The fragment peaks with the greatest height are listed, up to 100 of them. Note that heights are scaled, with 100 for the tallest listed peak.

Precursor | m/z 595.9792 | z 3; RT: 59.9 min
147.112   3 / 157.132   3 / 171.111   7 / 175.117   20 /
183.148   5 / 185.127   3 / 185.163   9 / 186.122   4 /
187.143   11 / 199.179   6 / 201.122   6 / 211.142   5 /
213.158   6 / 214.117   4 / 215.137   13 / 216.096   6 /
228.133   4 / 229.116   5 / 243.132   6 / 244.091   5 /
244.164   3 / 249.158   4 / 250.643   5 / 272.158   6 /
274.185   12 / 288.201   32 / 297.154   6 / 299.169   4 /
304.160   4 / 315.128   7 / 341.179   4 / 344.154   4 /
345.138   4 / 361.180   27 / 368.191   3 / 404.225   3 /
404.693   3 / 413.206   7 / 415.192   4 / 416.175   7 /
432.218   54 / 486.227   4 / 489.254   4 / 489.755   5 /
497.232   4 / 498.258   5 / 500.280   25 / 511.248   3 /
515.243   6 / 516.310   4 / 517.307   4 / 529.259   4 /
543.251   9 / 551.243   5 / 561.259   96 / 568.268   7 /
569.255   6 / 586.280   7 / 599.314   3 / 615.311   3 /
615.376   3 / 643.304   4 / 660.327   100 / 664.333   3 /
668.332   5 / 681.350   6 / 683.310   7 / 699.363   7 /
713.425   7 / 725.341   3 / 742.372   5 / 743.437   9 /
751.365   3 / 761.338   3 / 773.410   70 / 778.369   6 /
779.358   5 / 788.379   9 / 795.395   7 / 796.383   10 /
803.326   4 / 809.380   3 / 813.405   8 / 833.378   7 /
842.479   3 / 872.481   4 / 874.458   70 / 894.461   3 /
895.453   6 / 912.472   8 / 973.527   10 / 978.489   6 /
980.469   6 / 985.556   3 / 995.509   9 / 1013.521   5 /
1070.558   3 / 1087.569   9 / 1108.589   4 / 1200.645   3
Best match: GLTNEALNVTLVEAGER (firm)
Molecular formula: C75H128N22O28
Share of listed intensity explained: 72%
Cleavages seen: 14 of 16
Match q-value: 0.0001
Observed mass: 1784.916 Da
What each peak is: {"157.13": "internal-AL-CO", "171.11": "b2+", "175.12": "y1+", "185.13": "internal-AL", "185.16": "internal-LV-CO", "186.12": "internal-NV-CO", "187.14": "internal-LT-CO", "201.12": "internal-VT", "213.16": "internal-LV", "214.12": "internal-NV", "215.14": "internal-LT", "216.10": "internal-TN", "228.13": "internal-LN", "229.12": "internal-VE", "244.09": "internal-NE", "244.16": "a3+", "272.16": "b3+", "299.17": "internal-ALN", "304.16": "y2+", "315.13": "internal-NEA", "344.15": "y3-NH3+", "345.14": "internal-TNE", "361.18": "y3+", "368.19": "b4-H2O+", "415.19": "y4-NH3+", "416.18": "internal-TNEA", "432.22": "y4+", "497.23": "b5-H2O+", "515.24": "b5+", "543.25": "y5-H2O+", "561.26": "y5+", "568.27": "b6-H2O+", "569.26": "b6-NH3+", "586.28": "b6+", "643.30": "y6-NH3+", "660.33": "y6+", "681.35": "b7-H2O+", "699.36": "b7+", "773.41": "y7+", "795.40": "b8-H2O+", "796.38": "b8-NH3+", "813.41": "b8+", "874.46": "y8+", "894.46": "b9-H2O+", "895.45": "b9-NH3+", "912.47": "b9+", "973.53": "y9+", "995.51": "b10-H2O+", "1013.52": "b10+", "1087.57": "y10+", "1108.59": "b11-H2O+", "1200.65": "y11+"}

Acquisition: The proteins had been digested by trypsin. Data were collected with HCD fragmentation on Orbitrap Fusion Lumos.